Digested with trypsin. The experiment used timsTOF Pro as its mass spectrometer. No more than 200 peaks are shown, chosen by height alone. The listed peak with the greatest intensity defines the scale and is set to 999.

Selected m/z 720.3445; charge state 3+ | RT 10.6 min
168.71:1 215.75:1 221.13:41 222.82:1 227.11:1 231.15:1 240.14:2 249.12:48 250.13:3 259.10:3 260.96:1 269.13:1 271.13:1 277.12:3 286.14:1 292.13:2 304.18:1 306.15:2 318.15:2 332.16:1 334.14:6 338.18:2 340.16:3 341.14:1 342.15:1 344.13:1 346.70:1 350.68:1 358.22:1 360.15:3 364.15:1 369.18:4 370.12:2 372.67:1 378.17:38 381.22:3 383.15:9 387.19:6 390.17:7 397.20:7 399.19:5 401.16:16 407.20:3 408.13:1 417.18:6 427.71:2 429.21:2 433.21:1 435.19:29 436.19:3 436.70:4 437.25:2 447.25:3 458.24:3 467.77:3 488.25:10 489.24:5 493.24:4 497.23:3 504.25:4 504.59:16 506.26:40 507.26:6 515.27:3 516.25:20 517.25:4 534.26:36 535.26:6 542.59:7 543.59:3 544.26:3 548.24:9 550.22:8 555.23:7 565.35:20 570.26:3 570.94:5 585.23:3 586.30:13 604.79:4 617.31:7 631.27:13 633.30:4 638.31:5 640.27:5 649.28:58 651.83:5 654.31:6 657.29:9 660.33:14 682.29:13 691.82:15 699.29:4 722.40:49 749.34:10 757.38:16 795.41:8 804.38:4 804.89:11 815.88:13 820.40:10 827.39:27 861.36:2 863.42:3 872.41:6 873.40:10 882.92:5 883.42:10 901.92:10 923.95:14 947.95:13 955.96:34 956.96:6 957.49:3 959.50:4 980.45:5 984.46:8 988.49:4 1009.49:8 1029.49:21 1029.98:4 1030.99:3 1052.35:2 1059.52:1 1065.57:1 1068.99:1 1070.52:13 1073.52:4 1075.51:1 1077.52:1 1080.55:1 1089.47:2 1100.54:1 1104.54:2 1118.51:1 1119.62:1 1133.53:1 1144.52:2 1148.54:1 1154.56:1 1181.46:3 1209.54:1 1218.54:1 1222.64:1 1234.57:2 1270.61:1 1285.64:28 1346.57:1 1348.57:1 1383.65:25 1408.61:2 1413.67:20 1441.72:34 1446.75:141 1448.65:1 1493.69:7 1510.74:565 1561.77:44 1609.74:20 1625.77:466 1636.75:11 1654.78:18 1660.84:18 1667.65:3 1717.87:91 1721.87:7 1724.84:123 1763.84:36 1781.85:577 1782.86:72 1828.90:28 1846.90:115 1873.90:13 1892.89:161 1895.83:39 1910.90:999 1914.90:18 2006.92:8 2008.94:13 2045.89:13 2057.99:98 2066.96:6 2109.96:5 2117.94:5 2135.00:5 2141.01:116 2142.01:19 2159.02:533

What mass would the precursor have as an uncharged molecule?
Taking the proton mass 1.00728 off the m/z and then multiplying by 3 gives 2158.012 Da.

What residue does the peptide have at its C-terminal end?
It is lysine (K).

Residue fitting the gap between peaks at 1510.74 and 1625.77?
The gap equals 115.03 and corresponds to aspartate (D), which has a residue mass of 115.03.

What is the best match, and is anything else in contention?
TFEGVDPQNTSM[Oxidation]RDVYRK (99%)

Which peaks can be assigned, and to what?
221.13  a2+
249.12  b2+
250.13  b2+ isotope
277.12  int FE
334.14  int FEG
340.16  int PQN
341.14  int DPQ
342.15  int DPQ isotope
360.15  b3-H2O+
369.18  int GVDP
378.17  b3+
401.16  int EGVD
417.18  b4-H2O+
433.21  int FEGV
435.19  b4+
436.19  b4+ isotope
506.26  a5+
507.26  a5+ isotope
516.25  b5-H2O+
517.25  b5-H2O+ isotope
534.26  b5+
535.26  b5+ isotope
565.35  y4+
586.30  y9++
649.28  b6+
804.38  y13-H2O++
882.92  y15-NH3++
883.42  y15-NH3++ isotope
923.95  y16-CH4SO++
955.96  y16++
1029.49  y17++
1029.98  y17++ isotope
1154.56  y9-NH3+
1285.64  y10+
1446.75  y12-CH4SO+
1510.74  y12+
1561.77  y13-CH4SO+
1625.77  y13+
1660.84  y14-CH4SO+
1717.87  y15-CH4SO+
1724.84  y14+
1763.84  y15-H2O+
1781.85  y15+
1782.86  y15+ isotope
1846.90  y16-CH4SO+
1892.89  y16-H2O+
1910.90  y16+
2159.02  prec+

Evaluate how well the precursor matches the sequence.
m/z (calc) = 720.3444; error = +0.2 ppm.

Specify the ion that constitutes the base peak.
You are looking at y16+ at m/z 1910.90, which corresponds to the last 16 residues (EGVDPQNTSMRDVYRK), charge 1+.